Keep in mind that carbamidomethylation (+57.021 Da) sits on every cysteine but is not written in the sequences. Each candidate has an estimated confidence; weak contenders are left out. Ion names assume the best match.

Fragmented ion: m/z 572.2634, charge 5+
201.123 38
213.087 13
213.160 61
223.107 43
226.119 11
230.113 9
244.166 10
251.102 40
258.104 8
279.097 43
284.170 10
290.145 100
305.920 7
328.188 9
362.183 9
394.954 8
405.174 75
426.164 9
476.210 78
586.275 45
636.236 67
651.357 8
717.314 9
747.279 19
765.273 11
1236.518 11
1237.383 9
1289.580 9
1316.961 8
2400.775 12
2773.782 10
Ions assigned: y2 at 290.145, y3 at 405.174, y4 at 476.210, y5 at 636.236, y6 at 765.273, b2 at 213.160, y6-H2O at 747.279, VT internal at 201.123
Best hit: LVTDLTKVHTECCHGDLLECADDR (0.90)
Modifications: only the fixed ones
Matched intensity: 56%
Bonds covered: 6 of 23
Taxon: Homo sapiens
Residues whose order the peaks leave open: L1-V2, T3-L18, D23-R24

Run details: Species of origin: Homo sapiens. Recorded for this sample: material: cerebrospinal fluid. Enzyme: trypsin. Which instrument? Q Exactive. Fragment peaks have been charge-reduced to 1+ wherever their charge could be determined.